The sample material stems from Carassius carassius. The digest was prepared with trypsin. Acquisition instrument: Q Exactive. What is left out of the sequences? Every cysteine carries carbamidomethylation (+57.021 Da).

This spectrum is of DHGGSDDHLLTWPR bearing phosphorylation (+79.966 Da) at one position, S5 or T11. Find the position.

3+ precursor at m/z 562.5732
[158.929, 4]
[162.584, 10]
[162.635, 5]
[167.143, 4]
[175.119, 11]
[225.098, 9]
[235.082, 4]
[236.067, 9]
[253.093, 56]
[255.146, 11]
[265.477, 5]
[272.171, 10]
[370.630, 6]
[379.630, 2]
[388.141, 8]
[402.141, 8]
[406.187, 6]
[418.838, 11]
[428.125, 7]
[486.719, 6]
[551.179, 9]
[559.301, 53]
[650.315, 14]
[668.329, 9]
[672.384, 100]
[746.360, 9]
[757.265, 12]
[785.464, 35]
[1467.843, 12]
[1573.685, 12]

The modified site is S5, giving DHGGS[Phospho]DDHLLTWPR. Looking at y4 at 559.301, y5 at 672.384 and y6 at 785.464, the match is with S5, not with T11.

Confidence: 0.99
Annotated peaks: 175.119 (y1) | 225.098 (a2) | 235.082 (b2-18) | 253.093 (b2) | 255.146 (y2-17) | 272.171 (y2) | 402.141 (b8-98(2+)) | 551.179 (b6-98) | 559.301 (y4) | 668.329 (y12-98(2+)) | 672.384 (y5) | 785.464 (y6)